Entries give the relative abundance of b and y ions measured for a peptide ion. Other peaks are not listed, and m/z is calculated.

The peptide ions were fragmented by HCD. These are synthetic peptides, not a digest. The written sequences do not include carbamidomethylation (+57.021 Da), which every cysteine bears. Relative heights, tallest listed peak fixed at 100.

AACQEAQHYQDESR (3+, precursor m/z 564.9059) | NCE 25
'143.081': 18 [b2] | '262.151': 5 [y2]
'303.112': 17 [b3] | '391.194': 4 [y3]
'399.175': 1 [y6++] | '431.171': 3 [b4]
'448.688': 1 [b8++] | '467.704': 9 [y7++]
'506.221': 6 [y4] | '530.219': 1 [b9++]
'531.734': 6 [y8++] | '560.213': 4 [b5]
'567.252': 27 [y9++] | '594.249': 1 [b10++]
'631.250': 1 [b6] | '631.773': 39 [y10++]
'634.279': 4 [y5] | '651.762': 1 [b11++]
'695.803': 58 [y11++] | '716.283': 1 [b12++]
'759.309': 2 [b7] | '775.818': 100 [y12++]
'797.342': 6 [y6] | '811.337': 9 [y13++]
'896.368': 1 [b8] | '934.401': 4 [y7]
'1062.460': 1 [y8] | '1133.497': 1 [y9]

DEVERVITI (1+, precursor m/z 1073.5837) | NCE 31
'245.077': 18 [b2] | '344.145': 17 [b3]
'473.188': 12 [b4] | '601.403': 34 [y5]
'629.289': 36 [b5] | '728.357': 12 [b6]
'829.514': 44 [y7] | '841.441': 12 [b7]
'942.489': 10 [b8] | '958.557': 100 [y8]

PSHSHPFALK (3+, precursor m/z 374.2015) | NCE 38
'147.113': 100 [y1] | '185.092': 14 [b2]
'260.197': 62 [y2] | '273.625': 13 [b5++]
'288.181': 12 [y5++] | '322.151': 30 [b3]
'331.234': 39 [y3] | '395.685': 11 [b7++]
'409.183': 10 [b4] | '478.302': 36 [y4]
'546.242': 31 [b5] | '575.355': 41 [y5]
'799.446': 8 [y7]

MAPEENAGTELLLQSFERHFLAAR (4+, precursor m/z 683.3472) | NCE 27
'175.119': 4 [y1] | '203.085': 33 [b2]
'246.156': 1 [y2] | '289.176': 1 [y5++]
'290.840': 1 [y7+++] | '300.138': 2 [b3]
'317.193': 3 [y3] | '357.706': 1 [y6++]
'411.888': 1 [y10+++] | '429.180': 1 [b4]
'430.277': 7 [y4] | '435.756': 6 [y7++]
'454.574': 5 [y11+++] | '492.269': 13 [y12+++]
'500.278': 3 [y8++] | '529.963': 9 [y13+++]
'558.223': 1 [b5] | '567.658': 8 [y14+++]
'573.812': 11 [y9++] | '577.346': 5 [y5]
'610.672': 3 [y15+++] | '617.328': 41 [y10++]
'644.355': 2 [y16+++] | '663.362': 7 [y17+++]
'681.357': 84 [y11++] | '687.041': 4 [y18+++]
'714.405': 2 [y6] | '725.055': 5 [y19+++]
'737.899': 100 [y12++] | '768.069': 5 [y20+++]
'794.441': 63 [y13++] | '811.084': 3 [y21+++]
'843.435': 63 [y22+++] | '850.983': 28 [y14++]
'867.114': 5 [y23+++] | '915.505': 13 [y15++]
'966.029': 8 [y16++] | '994.539': 27 [y17++]
'1030.058': 11 [y18++] | '1087.079': 11 [y19++]
'1151.601': 13 [y20++] | '1216.122': 5 [y21++]

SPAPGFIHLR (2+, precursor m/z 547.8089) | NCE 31
'175.119': 5 [y1] | '185.092': 44 [b2]
'256.129': 26 [b3] | '288.203': 3 [y2]
'343.211': 2 [y5++] | '353.182': 1 [b4]
'371.722': 4 [y6++] | '410.203': 1 [b5]
'420.248': 92 [y7++] | '425.262': 10 [y3]
'455.767': 11 [y8++] | '504.293': 5 [y9++]
'538.346': 8 [y4] | '557.272': 1 [b6]
'670.356': 1 [b7] | '685.414': 7 [y5]
'742.436': 21 [y6] | '807.415': 1 [b8]
'839.489': 100 [y7] | '910.526': 27 [y8]
'920.499': 1 [b9] | '1007.578': 1 [y9]

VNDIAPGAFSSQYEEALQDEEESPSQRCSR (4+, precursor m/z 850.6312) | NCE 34
'175.119': 61 [y1] | '214.119': 27 [b2]
'329.146': 100 [b3] | '445.717': 18 [y7++]
'489.233': 36 [y8++] | '513.267': 29 [b5]
'553.754': 20 [y9++] | '682.797': 67 [y11++]
'738.378': 32 [b8] | '740.310': 24 [y12++]
'804.339': 57 [y13++] | '860.881': 62 [y14++]
'896.400': 88 [y15++] | '960.921': 53 [y16++]
'1025.443': 61 [y17++] | '1106.974': 63 [y18++]

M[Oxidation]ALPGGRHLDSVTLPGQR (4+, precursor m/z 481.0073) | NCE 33
'175.119': 9 [y1] | '219.080': 21 [b2]
'229.130': 38 [y4++] | '285.672': 1 [y5++]
'303.178': 3 [y2] | '332.164': 30 [b3]
'355.515': 1 [b10+++] | '360.199': 18 [y3]
'384.526': 1 [b11+++] | '408.223': 2 [y11+++]
'418.713': 1 [b8++] | '451.231': 2 [b13+++]
'457.252': 100 [y4] | '475.255': 3 [b9++]
'486.759': 1 [y9++] | '532.769': 6 [b10++]
'540.284': 1 [b16+++] | '570.336': 8 [y5]
'576.285': 13 [b11++] | '611.831': 4 [y11++]
'625.819': 3 [b12++] | '671.383': 10 [y6]
'676.343': 5 [b13++] | '718.392': 1 [y13++]
'746.903': 1 [y14++] | '836.420': 1 [b8]
'857.484': 1 [y8]

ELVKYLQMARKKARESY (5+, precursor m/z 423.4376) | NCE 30
'182.081': 24 [y1] | '243.134': 4 [b2]
'269.113': 3 [y2] | '377.198': 6 [y6++]
'413.892': 23 [y10+++] | '441.246': 4 [y7++]
'456.579': 36 [y11+++] | '494.273': 55 [y12+++]
'519.296': 8 [y8++] | '538.794': 9 [b9++]
'548.628': 97 [y13+++] | '554.815': 38 [y9++]
'591.326': 48 [y14+++] | '620.335': 93 [y10++]
'624.349': 6 [y15+++] | '625.294': 15 [y5]
'684.364': 100 [y11++] | '740.906': 40 [y12++]
'753.389': 3 [y6] | '822.438': 13 [y13++]

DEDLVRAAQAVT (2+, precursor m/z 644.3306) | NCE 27
'120.066': 10 [y1] | '219.134': 15 [y2]
'245.077': 16 [b2] | '290.171': 2 [y3]
'360.104': 20 [b3] | '364.682': 1 [b6++]
'400.201': 2 [b7++] | '418.230': 2 [y4]
'435.719': 6 [b8++] | '473.188': 9 [b4]
'489.267': 1 [y5] | '499.749': 56 [b9++]
'535.267': 63 [b10++] | '572.256': 4 [b5]
'584.801': 3 [b11++] | '716.405': 9 [y7]
'728.357': 7 [b6] | '799.394': 6 [b7]
'815.473': 6 [y8] | '870.432': 20 [b8]
'928.557': 2 [y9] | '998.490': 29 [b9]
'1043.584': 4 [y10] | '1069.527': 100 [b10]
'1168.596': 10 [b11]

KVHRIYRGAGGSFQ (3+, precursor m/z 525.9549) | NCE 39
'147.076': 100 [y1] | '228.171': 2 [b2]
'294.145': 9 [y2] | '365.230': 3 [b3]
'477.293': 5 [b7++] | '521.331': 3 [b4]
'569.833': 4 [b10++] | '598.344': 24 [b11++]
'606.318': 1 [y11++] | '641.860': 69 [b12++]
'674.847': 9 [y12++] | '715.394': 21 [b13++]
'724.381': 11 [y13++] | '1055.527': 2 [y10]
'1282.713': 1 [b12]